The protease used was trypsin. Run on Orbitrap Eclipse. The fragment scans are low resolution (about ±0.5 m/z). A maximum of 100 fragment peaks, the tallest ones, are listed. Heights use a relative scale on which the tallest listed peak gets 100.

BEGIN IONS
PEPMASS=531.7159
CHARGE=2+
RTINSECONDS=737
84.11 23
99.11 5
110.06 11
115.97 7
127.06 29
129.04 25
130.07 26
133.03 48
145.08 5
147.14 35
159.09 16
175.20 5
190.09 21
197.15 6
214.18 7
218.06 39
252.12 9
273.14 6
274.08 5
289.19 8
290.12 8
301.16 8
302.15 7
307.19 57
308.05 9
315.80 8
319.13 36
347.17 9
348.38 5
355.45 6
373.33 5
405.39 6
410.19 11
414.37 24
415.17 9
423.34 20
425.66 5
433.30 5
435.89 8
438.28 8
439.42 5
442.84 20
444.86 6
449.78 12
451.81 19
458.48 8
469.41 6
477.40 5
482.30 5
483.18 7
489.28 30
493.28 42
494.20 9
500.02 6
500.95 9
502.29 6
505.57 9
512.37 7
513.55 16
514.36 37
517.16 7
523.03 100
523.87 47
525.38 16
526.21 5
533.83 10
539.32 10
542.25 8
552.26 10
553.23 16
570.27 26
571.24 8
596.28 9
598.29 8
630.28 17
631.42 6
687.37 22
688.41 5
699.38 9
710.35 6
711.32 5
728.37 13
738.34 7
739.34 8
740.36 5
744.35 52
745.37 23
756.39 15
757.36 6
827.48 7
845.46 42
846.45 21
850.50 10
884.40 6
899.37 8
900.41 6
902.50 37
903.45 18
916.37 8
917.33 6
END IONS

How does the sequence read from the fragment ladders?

The neutral mass of the precursor (m/z 531.7159, 2+) is 1061.417 Da.

Series: y; read from: C-terminus; start: water plus a proton (19.018):
y1 147.14: +128.12 = K/Q
y2 307.19: +160.05 = C(+57.02)
y3 493.28: +186.09 = W
y4 630.28: +137.00 = H
y5 687.37: +57.09 = G
y6 744.35: +56.98 = G
y7 845.46: +101.11 = T
y8 902.50: +57.04 = G
Final y -> MH+: 159.92 = C(+57.02)

b-ion ladder, read starting at the N-terminus, from a single proton (1.007):
b2 218.06: +217.05 = possibly C(+57.02) + G
b3 319.13: +101.07 = T
b ion 433.30: +114.17 = a gap consistent with N, or G + G
b ion 570.27: +136.97 = H
b ion 756.39: +186.12 = W
b ion 916.37: +159.98 = C(+57.02)
Spacing between the final b ion and MH+ minus water: 128.04 = K/Q

C(+57.02)GTGGHWC(+57.02)K matches; calculated mass 1061.417 Da. The masses do not tell K from Q, so that choice is not read from the ladders.

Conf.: 99%
Fragment matches: 110.06 -> imm H; 133.03 -> a(1); 147.14 -> y(1); 159.09 -> imm W; 190.09 -> a(2); 218.06 -> b(2); 289.19 -> y(2)-18; 301.16 -> b(3)-18; 307.19 -> y(2); 319.13 -> b(3); 423.34 -> y(7)(2+); 433.30 -> b(5); 451.81 -> y(8)(2+); 493.28 -> y(3); 494.20 -> y(3) iso1; 523.03 -> precursor-18(2+); 542.25 -> a(6); 552.26 -> b(6)-18; 570.27 -> b(6); 571.24 -> b(6) iso1; 630.28 -> y(4); 631.42 -> y(4) iso1; 687.37 -> y(5); 688.41 -> y(5) iso1; 728.37 -> a(7); 738.34 -> b(7)-18; 744.35 -> y(6); 745.37 -> y(6) iso1; 756.39 -> b(7); 757.36 -> b(7) iso1; 827.48 -> y(7)-18; 845.46 -> y(7); 846.45 -> y(7) iso1; 884.40 -> y(8)-18; 902.50 -> y(8); 903.45 -> y(8) iso1; 916.37 -> b(8)